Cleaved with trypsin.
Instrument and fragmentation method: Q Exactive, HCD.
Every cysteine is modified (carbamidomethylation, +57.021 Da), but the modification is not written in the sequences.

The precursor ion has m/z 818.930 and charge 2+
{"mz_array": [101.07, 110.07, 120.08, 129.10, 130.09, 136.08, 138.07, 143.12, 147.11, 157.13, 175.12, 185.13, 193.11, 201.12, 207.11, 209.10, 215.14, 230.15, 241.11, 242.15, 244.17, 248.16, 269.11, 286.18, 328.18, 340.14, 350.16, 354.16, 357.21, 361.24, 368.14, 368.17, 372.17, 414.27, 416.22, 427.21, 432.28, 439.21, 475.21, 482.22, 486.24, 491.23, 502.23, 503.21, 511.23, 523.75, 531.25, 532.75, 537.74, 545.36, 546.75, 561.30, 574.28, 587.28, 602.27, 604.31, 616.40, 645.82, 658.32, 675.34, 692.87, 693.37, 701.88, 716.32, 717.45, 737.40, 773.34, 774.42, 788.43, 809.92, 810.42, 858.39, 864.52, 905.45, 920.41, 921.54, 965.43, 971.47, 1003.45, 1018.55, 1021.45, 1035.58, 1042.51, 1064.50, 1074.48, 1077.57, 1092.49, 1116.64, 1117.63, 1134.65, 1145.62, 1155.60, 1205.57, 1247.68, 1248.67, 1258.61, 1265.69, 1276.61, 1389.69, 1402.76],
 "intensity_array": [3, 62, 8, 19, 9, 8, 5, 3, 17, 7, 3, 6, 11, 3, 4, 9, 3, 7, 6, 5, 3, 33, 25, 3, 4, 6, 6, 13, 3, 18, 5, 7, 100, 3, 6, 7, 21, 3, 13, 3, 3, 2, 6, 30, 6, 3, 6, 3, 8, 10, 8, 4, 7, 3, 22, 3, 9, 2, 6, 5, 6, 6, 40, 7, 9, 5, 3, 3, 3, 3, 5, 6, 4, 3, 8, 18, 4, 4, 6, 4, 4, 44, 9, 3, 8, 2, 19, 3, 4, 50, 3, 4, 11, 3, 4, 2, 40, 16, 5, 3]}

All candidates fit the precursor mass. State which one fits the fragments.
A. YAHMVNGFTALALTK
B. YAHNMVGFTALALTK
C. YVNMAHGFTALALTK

Option: A; peptide: YAHMVNGFTALALTK. Compare the matched b and y ions: 28 for A, 24 for B and 20 for C.

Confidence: firm, 99%
Explained peaks:
b3: 372.17
H immonium: 110.07
y11: 1134.65
y10: 1035.58
y13^2+: 701.88
y12: 1265.69
y2: 248.16
b4: 503.21
HM internal: 269.11
b5: 602.27
y4: 432.28
y1-H2O: 129.10
b10: 1092.49
y3: 361.24
y9: 921.54
y1: 147.11
b12: 1276.61
a4: 475.21
b3-H2O: 354.16
b11: 1205.57
y5: 545.36
AH internal: 209.10
y7: 717.45
y1-NH3: 130.09
y6: 616.40
b10^2+: 546.75
b10-H2O: 1074.48
F immonium: 120.08
b10-H2O^2+: 537.74
b8: 920.41
Y immonium: 136.08
y2-H2O: 230.15
b6: 716.32
HMV internal: 368.17
a5: 574.28
AL-CO internal: 157.13
y13-NH3^2+: 693.37
AL internal: 185.13
y13-H2O^2+: 692.87
b9^2+: 511.23
HM-CO internal: 241.11
AHM internal: 340.14
b9-H2O^2+: 502.23
b9-H2O: 1003.45
p-H2O^2+ 13C: 810.42
b13: 1389.69
y14^2+: 737.40
b9: 1021.45
a2: 207.11
y10-NH3: 1018.55
y11-NH3: 1117.63
y12-NH3: 1248.67
y8: 864.52
AHMV internal: 439.21
p-H2O^2+: 809.92
y12-H2O: 1247.68
LT internal: 215.14
TAL internal: 286.18
b7: 773.34
TALA internal: 357.21
a10: 1064.50
y13: 1402.76
y4-H2O: 414.27
y11-H2O: 1116.64
HMVN internal: 482.22
b12-H2O: 1258.61